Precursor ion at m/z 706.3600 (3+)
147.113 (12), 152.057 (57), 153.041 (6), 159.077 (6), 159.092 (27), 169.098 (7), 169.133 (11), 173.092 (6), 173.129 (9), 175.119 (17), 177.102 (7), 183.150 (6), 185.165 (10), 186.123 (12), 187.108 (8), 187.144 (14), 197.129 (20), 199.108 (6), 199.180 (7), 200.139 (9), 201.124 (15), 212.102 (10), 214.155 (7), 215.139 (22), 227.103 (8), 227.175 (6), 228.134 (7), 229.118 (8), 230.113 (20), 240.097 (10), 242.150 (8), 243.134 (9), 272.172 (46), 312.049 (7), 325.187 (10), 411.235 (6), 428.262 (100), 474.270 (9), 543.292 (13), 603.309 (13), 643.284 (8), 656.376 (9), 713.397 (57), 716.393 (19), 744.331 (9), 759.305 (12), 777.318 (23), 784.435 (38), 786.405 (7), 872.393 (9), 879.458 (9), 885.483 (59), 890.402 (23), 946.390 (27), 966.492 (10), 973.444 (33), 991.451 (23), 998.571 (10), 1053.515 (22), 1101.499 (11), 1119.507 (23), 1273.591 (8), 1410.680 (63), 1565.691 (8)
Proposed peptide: [+57.0215]-KAC[+57.0215]GDSTLTQITAGLDPVGR
Estimated probability: 50%
Other contenders: K[+57.0215]AC[+57.0215]GDSTLTQITAGLDPVGR - 20%
Fragment annotation (first sequence):
147.113 12 unknown
152.057 57 unknown
153.041 6 unknown
159.077 6 unknown
159.092 27 unknown
169.098 7 unknown
169.133 11 internal PV-CO
173.092 6 internal TA
173.129 9 unknown
175.119 17 y1
177.102 7 unknown
183.150 6 unknown
185.165 10 unknown
186.123 12 b1
187.108 8 unknown
187.144 14 internal TL-CO
197.129 20 internal PV
199.108 6 unknown
199.180 7 unknown
200.139 9 unknown
201.124 15 internal LD-CO
212.102 10 internal TQ-H2O
214.155 7 internal QI-CO
215.139 22 internal TL
227.103 8 unknown
227.175 6 unknown
228.134 7 unknown
229.118 8 internal LD
230.113 20 internal TQ
240.097 10 unknown
242.150 8 internal QI
243.134 9 unknown
272.172 46 unknown
312.049 7 unknown
325.187 10 unknown
411.235 6 y4-NH3
428.262 100 y4
474.270 9 unknown
543.292 13 y5
603.309 13 unknown
643.284 8 unknown
656.376 9 y6
713.397 57 y7
716.393 19 unknown
744.331 9 unknown
759.305 12 b7-H2O
777.318 23 b7
784.435 38 y8
786.405 7 unknown
872.393 9 b8-H2O
879.458 9 unknown
885.483 59 y9
890.402 23 b8
946.390 27 unknown
966.492 10 y19^2
973.444 33 b9-H2O
991.451 23 b9
998.571 10 y10
1053.515 22 unknown
1101.499 11 b10-H2O
1119.507 23 b10
1273.591 8 unknown
1410.680 63 unknown
1565.691 8 unknown

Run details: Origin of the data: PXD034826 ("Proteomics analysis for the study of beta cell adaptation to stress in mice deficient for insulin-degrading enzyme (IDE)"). Sample from Mus musculus. Experimental condition: strain: NOD; material: pancreatic islets. Digestion: trypsin. Note that the instrument was timsTOF. The peak lists were processed by MaxQuant, which moves fragments of known charge to their 1+ m/z.